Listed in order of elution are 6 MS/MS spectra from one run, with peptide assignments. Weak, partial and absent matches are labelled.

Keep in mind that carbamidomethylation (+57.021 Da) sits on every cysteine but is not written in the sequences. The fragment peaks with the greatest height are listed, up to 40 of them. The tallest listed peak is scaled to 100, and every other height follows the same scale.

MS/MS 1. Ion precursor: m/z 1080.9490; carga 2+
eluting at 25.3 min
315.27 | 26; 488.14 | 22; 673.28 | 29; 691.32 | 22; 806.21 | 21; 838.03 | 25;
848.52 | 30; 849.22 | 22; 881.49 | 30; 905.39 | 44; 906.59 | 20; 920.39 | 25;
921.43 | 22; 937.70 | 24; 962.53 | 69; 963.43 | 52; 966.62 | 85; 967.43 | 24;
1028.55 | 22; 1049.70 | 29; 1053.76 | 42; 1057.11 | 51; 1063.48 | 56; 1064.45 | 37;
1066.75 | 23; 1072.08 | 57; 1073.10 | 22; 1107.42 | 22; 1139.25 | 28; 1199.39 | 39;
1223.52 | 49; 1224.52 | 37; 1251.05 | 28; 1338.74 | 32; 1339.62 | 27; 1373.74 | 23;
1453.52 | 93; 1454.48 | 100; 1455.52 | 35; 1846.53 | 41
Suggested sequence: NDGGGSGYN[Deamidated]DNFGGGYNQAPAK [55%]; or NDGGGSGYNDN[Deamidated]FGGGYNQAPAK [25%]
Same sequence; the site is what is uncertain.
Fragment matches (first sequence):
- 315.27: y3
- 488.14: b6
- 691.32: b8-17
- 806.21: b9-17
- 848.52: y8
- 905.39: y9
- 906.59: y9 13C
- 920.39: b10-18
- 937.70: y19^2+
- 962.53: y10
- 963.43: y10 13C
- 966.62: y20^2+
- 1072.08: p-18^2+
- 1199.39: b12
- 1223.52: y12
- 1224.52: y12 13C
- 1338.74: y13
- 1339.62: y13 13C
- 1453.52: y14
- 1454.48: y14 13C
- 1846.53: b19

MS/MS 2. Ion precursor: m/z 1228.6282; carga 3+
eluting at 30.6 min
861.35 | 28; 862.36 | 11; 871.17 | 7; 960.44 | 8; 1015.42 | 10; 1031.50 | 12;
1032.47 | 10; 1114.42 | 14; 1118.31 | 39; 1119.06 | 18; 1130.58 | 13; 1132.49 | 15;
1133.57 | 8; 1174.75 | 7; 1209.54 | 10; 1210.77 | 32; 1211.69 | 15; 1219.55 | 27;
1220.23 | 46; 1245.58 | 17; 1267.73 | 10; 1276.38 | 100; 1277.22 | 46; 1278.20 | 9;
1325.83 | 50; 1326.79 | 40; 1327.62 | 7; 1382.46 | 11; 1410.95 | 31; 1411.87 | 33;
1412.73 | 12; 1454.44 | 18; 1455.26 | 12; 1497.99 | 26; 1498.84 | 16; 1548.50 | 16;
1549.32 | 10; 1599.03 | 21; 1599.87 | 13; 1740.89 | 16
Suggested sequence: EEEVTTSSGIVLPGSAQEKPQQGTVVAVGSGEIVDGK via the M+1 peak [90%]
Calculated monoisotopic mass: 3681.8585 Da
Fragment matches:
- 861.35: y9
- 862.36: y9 13C
- 871.17: y18^2+
- 960.44: y10
- 1015.42: b10-18
- 1031.50: y11
- 1114.42: b11-18
- 1130.58: y12
- 1132.49: b11
- 1133.57: b11 13C
- 1210.77: y25-18^2+
- 1219.55: y25^2+
- 1245.58: b12
- 1276.38: y26^2+
- 1325.83: y27^2+
- 1382.46: y28^2+
- 1410.95: y29^2+
- 1411.87: b28^2+
- 1454.44: y30^2+
- 1497.99: y31^2+
- 1548.50: y32^2+
- 1599.03: y33^2+
- 1740.89: y18

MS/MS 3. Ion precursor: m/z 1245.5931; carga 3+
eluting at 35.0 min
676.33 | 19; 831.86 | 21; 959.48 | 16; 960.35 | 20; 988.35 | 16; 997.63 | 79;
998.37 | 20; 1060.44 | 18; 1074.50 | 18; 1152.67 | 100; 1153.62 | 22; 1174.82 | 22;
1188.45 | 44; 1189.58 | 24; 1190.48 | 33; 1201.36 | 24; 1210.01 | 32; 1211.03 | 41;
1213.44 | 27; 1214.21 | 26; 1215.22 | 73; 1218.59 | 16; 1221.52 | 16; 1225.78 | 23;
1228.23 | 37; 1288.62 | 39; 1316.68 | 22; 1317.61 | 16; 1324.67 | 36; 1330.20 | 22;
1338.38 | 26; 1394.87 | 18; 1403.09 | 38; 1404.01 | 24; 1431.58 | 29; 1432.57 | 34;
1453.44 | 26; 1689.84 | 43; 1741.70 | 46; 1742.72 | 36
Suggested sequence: EDIPFQTVEQEDPNVYVDQTVVTQQGVN[Deamidated]GELDK [70%]
Fragment matches:
- 676.33: y6
- 960.35: y9
- 997.63: y18^2+
- 1060.44: b18^2+
- 1152.67: y21^2+
- 1174.82: b20^2+
- 1210.01: y22^2+
- 1215.22: b21-18^2+
- 1288.62: y12
- 1316.68: b11
- 1317.61: b11 13C
- 1338.38: y24^2+
- 1403.09: y25^2+
- 1431.58: b12
- 1741.70: b15
- 1742.72: b15 13C

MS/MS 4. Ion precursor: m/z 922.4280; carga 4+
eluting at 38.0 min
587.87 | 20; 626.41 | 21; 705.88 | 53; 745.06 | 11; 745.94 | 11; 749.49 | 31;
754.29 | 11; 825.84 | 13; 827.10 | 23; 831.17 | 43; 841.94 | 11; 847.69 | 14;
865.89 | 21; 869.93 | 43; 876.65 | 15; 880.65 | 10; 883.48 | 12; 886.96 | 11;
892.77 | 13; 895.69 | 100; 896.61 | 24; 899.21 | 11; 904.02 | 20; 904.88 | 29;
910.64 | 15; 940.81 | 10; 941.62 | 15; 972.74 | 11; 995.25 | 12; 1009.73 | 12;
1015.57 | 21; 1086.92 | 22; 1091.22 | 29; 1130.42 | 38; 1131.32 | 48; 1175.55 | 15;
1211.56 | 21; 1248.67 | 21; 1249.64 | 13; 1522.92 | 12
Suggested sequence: M[Oxidation]ESVENAVSQVTDVYDLEYSDPEEGEQPPTALK via the M+1 peak [75%]; or M[Oxidation]ESVEN[Deamidated]AVSQVTDVYDLEYSDPEEGEQPPTALK [10%]
The extra dalton could be deamidation or an isotope peak.
Fragment matches (first sequence):
- 626.41: y6
- 705.88: y13^2+ or b6
- 749.49: y14^2+
- 754.29: y7
- 831.17: y15^2+
- 883.48: y8
- 892.77: b16^2+
- 895.69: y16^2+
- 1009.73: y18^2+
- 1091.22: y19^2+ or b10
- 1248.67: y22^2+

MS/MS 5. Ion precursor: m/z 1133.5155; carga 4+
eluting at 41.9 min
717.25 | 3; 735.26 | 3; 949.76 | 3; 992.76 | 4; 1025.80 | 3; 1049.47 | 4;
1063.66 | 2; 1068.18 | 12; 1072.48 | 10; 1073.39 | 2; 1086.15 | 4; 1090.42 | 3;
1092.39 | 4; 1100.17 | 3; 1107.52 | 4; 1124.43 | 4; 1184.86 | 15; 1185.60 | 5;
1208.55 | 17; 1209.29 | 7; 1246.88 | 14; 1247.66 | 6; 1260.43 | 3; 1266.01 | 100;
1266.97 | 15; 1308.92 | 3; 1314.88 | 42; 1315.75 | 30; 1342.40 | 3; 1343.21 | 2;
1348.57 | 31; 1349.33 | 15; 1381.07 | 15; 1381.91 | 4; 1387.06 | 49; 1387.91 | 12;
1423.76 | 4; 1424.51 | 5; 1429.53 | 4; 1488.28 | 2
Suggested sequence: DGAQDTFGDAYDQAVEYGENLKEQLQDMTDSVTDKVNQYK via the M+2 peak [90%]
Calculated monoisotopic mass: 4528.0136 Da
Fragment matches:
- 717.25: b7-18
- 735.26: b7
- 1184.86: y30^3+
- 1208.55: y31^3+
- 1246.88: y32^3+
- 1266.01: y33^3+
- 1314.88: y34^3+
- 1348.57: y35^3+
- 1381.07: y36-18^3+ or y36-17^3+
- 1387.06: y36^3+
- 1488.28: y25^2+

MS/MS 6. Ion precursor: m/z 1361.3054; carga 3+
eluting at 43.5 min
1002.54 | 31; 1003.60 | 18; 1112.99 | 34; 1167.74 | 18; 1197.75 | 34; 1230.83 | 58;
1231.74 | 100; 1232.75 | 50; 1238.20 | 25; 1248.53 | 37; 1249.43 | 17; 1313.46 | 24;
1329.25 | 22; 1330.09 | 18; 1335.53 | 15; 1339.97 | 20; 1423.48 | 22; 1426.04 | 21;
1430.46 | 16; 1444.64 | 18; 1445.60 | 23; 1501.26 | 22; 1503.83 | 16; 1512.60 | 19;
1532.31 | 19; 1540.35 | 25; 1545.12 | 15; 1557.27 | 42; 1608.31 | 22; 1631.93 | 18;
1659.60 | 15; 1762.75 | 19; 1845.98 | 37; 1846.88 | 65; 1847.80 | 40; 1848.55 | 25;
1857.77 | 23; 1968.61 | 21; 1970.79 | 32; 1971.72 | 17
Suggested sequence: DEALENFSSSLDDYTGLLSDFSSENNPMPASFIIQVK via the M+1 peak [85%]
Calculated monoisotopic mass: 4079.8834 Da
Fragment matches:
- 1002.54: y9
- 1003.60: y9 13C
- 1112.99: y20^2+
- 1197.75: y22^2+
- 1230.83: y11
- 1248.53: y23^2+
- 1423.48: b13
- 1426.04: b26^2+
- 1444.64: y26^2+
- 1501.26: y27^2+
- 1540.35: b28^2+
- 1545.12: y28^2+
- 1631.93: y30^2+
- 1659.60: a15
- 1762.75: y32^2+
- 1857.77: b17
- 1970.79: b18
- 1971.72: b18 13C

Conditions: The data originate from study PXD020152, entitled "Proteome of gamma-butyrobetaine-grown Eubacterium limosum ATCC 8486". The sample was taken from Eubacterium limosum. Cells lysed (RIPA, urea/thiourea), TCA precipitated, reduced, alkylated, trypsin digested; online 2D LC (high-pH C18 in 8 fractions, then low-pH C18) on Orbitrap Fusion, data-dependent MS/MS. Sample details: strain: ATCC 8486; genome: CP019962.1; material: cells; treatment: gamma-butyrobetaine as growth substrate; dose: 50 mM; medium: defined anaerobic low salt medium. The protein sample was treated with trypsin for digestion. Mass spectrometer: Orbitrap Fusion. Fragment masses are of low resolution, good to about 0.5 m/z.